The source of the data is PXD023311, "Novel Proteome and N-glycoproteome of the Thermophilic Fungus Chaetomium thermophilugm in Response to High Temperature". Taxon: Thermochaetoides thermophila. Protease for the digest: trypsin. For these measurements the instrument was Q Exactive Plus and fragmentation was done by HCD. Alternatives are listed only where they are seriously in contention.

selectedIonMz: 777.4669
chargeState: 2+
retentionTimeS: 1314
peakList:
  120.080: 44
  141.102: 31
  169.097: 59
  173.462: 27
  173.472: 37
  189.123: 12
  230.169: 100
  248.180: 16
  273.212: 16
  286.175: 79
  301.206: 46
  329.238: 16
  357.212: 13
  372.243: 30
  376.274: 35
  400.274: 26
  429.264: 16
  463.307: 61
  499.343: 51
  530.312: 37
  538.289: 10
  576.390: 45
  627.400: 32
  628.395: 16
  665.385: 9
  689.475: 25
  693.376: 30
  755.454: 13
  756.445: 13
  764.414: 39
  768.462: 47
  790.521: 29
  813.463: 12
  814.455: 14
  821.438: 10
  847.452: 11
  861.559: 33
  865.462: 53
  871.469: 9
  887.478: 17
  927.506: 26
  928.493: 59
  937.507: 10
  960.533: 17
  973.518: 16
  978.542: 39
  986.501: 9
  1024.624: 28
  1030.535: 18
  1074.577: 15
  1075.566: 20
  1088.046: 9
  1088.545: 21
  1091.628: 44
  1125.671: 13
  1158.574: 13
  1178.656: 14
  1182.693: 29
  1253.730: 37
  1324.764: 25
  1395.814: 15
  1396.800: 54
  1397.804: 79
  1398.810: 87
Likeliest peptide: (+229.16)-AAGTYATIISK(+229.16)
ID confidence: confident
Theoretical neutral mass: 1552.9230 Da
Protein match: Large ribosomal subunit protein uL2m (CTHT_0009980, G0S0G9)
Neutral mass: 1552.919 Da
Order not fixed by the main ion series: none
Ion assignments:
y1	376.274
y2	463.307
y3	576.390
y4	689.475
y5	790.521
y6	861.559
y7	1024.624
y8	1125.671
y9	1182.693
y10	1253.730
b1	301.206
b2	372.243
b3	429.264
b4	530.312
b5	693.376
b6	764.414
b7	865.462
b8	978.542
b9	1091.628
b10	1178.656
b7-H2O	847.452
b8-H2O	960.533
a1	273.212
a5	665.385
prec-H2O^2+	768.462
internal ATI	286.175
tag ion	230.169